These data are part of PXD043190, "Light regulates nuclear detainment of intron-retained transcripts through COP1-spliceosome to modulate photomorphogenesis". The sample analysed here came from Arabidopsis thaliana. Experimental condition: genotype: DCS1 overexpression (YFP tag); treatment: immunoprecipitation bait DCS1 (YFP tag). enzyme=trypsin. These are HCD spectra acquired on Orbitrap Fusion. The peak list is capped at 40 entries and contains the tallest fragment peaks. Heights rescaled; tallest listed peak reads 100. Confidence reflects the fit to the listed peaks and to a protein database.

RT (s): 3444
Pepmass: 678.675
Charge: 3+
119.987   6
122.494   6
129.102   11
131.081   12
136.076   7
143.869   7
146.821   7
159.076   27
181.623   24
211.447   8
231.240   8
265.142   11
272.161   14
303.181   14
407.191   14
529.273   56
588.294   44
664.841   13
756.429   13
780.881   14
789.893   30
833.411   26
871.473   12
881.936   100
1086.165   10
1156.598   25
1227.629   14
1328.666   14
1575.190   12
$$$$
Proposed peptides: {"SALPSSYTAGEVDKVPEQR": 0.99}
Molecular formula: C87H140N24O32
Monoisotopic mass: 2033.0065 Da
Backbone bonds with an ion: 11 of 18
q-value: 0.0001
Observed mass: 2033.003 Da
Peptide ends: one end was not made by the enzyme
Fragment ions: 303.181 (y2), 529.273 (y4), 265.142 (y4++), 756.429 (y6), 871.473 (y7), 1156.598 (y10), 1227.629 (y11), 1328.666 (y12), 664.841 (y12++), 789.893 (y14++), 833.411 (y15++), 881.936 (y16++), 588.294 (y16+++), 159.076 (b2), 272.161 (b3), 780.881 (y14-H2O++), 131.081 (a2), 136.076 (immonium Y)